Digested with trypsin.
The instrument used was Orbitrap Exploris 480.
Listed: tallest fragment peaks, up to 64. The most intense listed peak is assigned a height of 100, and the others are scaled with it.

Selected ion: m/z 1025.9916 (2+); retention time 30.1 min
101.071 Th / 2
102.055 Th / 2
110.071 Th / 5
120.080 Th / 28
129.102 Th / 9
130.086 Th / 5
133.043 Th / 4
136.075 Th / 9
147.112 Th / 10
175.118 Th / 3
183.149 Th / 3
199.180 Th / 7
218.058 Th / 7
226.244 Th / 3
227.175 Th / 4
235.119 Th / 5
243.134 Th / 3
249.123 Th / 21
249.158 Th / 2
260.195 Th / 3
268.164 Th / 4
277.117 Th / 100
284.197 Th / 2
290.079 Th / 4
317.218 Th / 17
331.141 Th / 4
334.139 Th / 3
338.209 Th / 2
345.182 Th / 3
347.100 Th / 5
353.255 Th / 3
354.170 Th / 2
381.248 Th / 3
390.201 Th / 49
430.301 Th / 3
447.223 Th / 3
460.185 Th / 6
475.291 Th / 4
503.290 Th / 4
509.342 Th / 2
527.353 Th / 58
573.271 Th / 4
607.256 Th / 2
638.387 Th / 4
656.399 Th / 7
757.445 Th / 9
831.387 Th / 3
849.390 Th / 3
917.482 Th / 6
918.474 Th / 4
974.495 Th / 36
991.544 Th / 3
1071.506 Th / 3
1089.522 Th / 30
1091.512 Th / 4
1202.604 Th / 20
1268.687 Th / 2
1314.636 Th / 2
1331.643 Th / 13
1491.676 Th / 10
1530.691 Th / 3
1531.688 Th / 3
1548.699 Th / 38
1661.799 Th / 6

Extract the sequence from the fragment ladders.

The uncharged mass of the precursor at m/z 1025.9916 (2+) is 2049.969 Da.

y ions: C-terminus first, starting mass water plus a proton (19.018):
y1 147.112: +128.094 = K
y2 260.195: +113.083 = L/I
y3 317.218: +57.023 = G
y4 430.301: +113.083 = L/I
y5 527.353: +97.052 = P
y6 656.399: +129.046 = E
y7 757.445: +101.046 = T
y9 974.495: +217.050 = a mass that would fit C(+57.02) + G
y10 1089.522: +115.027 = a mass that would fit D
y11 1202.604: +113.082 = L/I
y12 1331.643: +129.039 = E
y13 1491.676: +160.033 = C(+57.02)
y14 1548.699: +57.023 = G
Last y ion to whole peptide (MH+): 502.28 = a gap, not read here

Beginning at a proton (1.007), read the b ions from the N-terminus:
b2 277.117: +276.110 = a mass that would fit E + F
b3 390.201: +113.084 = L/I
b4 503.290: +113.089 = L/I

Reading, N- to C-terminus: [gap 276.110]LLGC[+57.0215]EL[gap 115.027][gap 217.050]TEPLGLK (unresolved stretches are given as masses). Any L could be I.

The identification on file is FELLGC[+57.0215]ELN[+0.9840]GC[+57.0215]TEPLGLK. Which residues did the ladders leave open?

FE weighs 276.111, for the gap of 276.110.
N[+0.9840] weighs 115.027, for the gap of 115.027.
GC[+57.0215] weighs 217.052, for the gap of 217.050.
The peptide's calculated mass is 2049.975 Da.

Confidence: very strong, 99%
Fragment matches:
- 147.112: y1
- 260.195: y2
- 317.218: y3
- 430.301: y4
- 527.353: y5
- 656.399: y6
- 757.445: y7
- 974.495: y9
- 1089.522: y10
- 1202.604: y11
- 1331.643: y12
- 1491.676: y13
- 1548.699: y14
- 277.117: b2
- 390.201: b3
- 503.290: b4
- 129.102: y1-H2O
- 130.086: y1-NH3
- 638.387: y6-H2O
- 1071.506: y10-H2O
- 1530.691: y14-H2O
- 249.123: a2
- 475.291: a4
- 199.180: internal-LL-CO
- 218.058: internal-GC[+57.0215]
- 227.175: internal-LL
- 243.134: internal-EL
- 268.164: internal-PLG
- 284.197: internal-LLG
- 290.079: internal-C[+57.0215]E
- 331.141: internal-LGC[+57.0215]
- 347.100: internal-GC[+57.0215]E
- 381.248: internal-PLGL
- 460.185: internal-LGC[+57.0215]E
- 102.055: imm(E)
- 120.080: imm(F)
- 133.043: imm(C(cam))
- 1531.688: y14-H2O isotope